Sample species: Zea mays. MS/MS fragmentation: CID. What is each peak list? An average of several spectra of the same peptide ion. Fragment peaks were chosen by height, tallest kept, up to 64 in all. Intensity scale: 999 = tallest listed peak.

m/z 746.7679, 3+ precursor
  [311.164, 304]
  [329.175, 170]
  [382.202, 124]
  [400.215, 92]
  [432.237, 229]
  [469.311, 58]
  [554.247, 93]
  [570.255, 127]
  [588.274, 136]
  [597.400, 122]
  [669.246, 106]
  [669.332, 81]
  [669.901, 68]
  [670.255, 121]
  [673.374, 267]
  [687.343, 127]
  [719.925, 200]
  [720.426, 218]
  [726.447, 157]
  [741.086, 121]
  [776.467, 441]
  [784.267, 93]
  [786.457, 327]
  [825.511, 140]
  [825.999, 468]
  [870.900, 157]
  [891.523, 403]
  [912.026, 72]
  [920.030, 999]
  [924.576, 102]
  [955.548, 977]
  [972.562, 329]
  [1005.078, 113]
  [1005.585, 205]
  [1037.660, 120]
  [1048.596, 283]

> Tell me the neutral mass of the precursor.
2237.282 Da, where the mass equals 3 times (m/z − 1.00728).

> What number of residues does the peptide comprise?
It has 22 residues.

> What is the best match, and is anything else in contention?
AASVAGMVLTTQAIVVEKPKPK
Reliability: 0.99

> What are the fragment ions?
ion	m/z
y4	469.311
y5	597.400
y6	726.447
y7	825.511
y8	924.576
y9	1037.660
y13^2	719.925
y14^2	776.467
y15^2	825.999
y16^2	891.523
y17^2	920.030
y18^2	955.548
y19^2	1005.078
y20^2	1048.596
b4	329.175
b5	400.215
b7	588.274
b8	687.343
b4-H2O	311.164
b5-H2O	382.202
b8-H2O	669.332
p-NH3^3	741.086
y13^2 13C	720.426
y19^2 13C	1005.585

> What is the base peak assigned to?
The ion observed at m/z 920.030 is y17^2. It represents the last 17 residues (GMVLTTQAIVVEKPKPK), charge 2+.